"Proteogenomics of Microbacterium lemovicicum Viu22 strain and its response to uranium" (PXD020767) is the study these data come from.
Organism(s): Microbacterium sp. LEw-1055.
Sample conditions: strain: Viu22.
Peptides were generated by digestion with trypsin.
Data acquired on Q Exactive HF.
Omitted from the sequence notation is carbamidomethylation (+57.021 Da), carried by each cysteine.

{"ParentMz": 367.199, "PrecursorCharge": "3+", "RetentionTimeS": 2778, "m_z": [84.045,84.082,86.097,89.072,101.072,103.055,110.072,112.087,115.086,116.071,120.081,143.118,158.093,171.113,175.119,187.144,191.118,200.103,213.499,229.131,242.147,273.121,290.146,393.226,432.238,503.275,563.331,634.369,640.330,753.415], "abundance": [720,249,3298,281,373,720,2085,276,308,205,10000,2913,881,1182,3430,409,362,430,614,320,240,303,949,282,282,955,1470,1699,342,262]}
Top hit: FAQLHAAWR
Conf.: 99%
Theoretical neutral mass: 1098.5723 Da | Intensity explained: 67% | Bonds covered: 5 of 8 | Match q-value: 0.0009
Assigned peaks:
- 120.081: immonium F
- 175.119: y1
- 86.097: immonium L/I
- 110.072: immonium H
- 503.275: y4
- 158.093: y1-NH3
- 84.045: immonium Q-NH3
- 200.103: internal-AQ
- 101.072: immonium Q
- 191.118: a2
- 640.330: y5
- 393.226: internal-LHAA
- 432.238: y3
- 112.087: immonium R-NH3
- 753.415: y6